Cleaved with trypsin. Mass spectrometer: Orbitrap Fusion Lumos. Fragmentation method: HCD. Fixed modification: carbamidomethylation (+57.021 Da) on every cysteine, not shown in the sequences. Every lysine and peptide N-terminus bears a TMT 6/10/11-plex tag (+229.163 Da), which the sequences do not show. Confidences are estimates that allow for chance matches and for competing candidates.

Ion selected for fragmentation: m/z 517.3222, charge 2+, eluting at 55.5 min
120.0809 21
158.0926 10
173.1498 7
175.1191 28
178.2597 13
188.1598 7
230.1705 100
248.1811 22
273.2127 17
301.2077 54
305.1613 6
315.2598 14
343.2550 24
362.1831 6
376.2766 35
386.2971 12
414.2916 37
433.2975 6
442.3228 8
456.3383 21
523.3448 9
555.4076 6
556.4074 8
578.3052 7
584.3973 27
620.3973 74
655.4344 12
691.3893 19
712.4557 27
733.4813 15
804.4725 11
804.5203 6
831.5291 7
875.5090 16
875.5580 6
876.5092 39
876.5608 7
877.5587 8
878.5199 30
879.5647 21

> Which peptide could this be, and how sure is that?
LLQAGFR (confidence 99%)

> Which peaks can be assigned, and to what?
120.0809: immonium F
158.0926: y1-NH3+
175.1191: y1+
230.1705: tag ion
305.1613: y2-NH3+
315.2598: a1+
343.2550: b1+
362.1831: y3-NH3+
456.3383: b2+
556.4074: a3+
578.3052: y5+
584.3973: b3+
655.4344: b4+
691.3893: y6+
712.4557: b5+

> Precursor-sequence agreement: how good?
Against the calculated m/z of 517.3214, the error is +1.5 ppm.